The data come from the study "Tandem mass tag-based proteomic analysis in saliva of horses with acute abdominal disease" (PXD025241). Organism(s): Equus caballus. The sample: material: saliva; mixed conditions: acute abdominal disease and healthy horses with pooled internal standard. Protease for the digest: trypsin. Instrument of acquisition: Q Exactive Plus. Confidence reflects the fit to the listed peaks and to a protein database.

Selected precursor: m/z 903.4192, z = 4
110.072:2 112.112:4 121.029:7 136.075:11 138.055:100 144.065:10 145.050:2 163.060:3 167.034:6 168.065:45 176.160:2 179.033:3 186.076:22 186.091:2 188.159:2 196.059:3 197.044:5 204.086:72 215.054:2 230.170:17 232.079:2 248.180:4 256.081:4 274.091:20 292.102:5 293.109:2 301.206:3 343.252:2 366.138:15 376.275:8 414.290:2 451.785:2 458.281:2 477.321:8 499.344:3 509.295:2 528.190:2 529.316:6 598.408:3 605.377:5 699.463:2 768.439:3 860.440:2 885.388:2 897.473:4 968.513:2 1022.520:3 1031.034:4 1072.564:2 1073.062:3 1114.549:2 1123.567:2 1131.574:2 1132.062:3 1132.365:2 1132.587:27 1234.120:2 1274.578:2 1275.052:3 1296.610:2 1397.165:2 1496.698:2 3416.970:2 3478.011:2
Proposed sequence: (tmt)-ALDN(HexNAc3Hex4NeuAc1)SSLYAEYQTK(tmt) isolated at M+1
Confidence in the match: 0.90
Modifications: a TMT 6/10/11-plex tag on the N-terminus, an N-glycan of composition HexNAc3Hex4NeuAc1 on N4 and a TMT 6/10/11-plex tag on K14
Calculated monoisotopic mass: 3608.6280 Da
Cleavages seen: 10 of 13
Observed mass: 3609.648 Da (M+1 peak)
Matched peaks: 136.08 imm Y, 138.06 HexNAc fragment, 144.07 HexNAc fragment, 168.07 HexNAc-2H2O, 186.08 HexNAc-H2O, 204.09 HexNAc, 230.17 cleaved tag, 274.09 NeuAc-H2O, 292.10 NeuAc, 293.11 EY internal, 301.21 b1, 366.14 HexHexNAc, 376.28 y1, 414.29 b2, 477.32 y2, 528.19 Hex2HexNAc, 529.32 b3, 605.38 y3, 768.44 y4, 897.47 y5, 968.51 y6, 1031.03 Y0++, 1114.55 y7-NH3, 1131.57 y7, 1132.59 Y1++, 1234.12 Y2++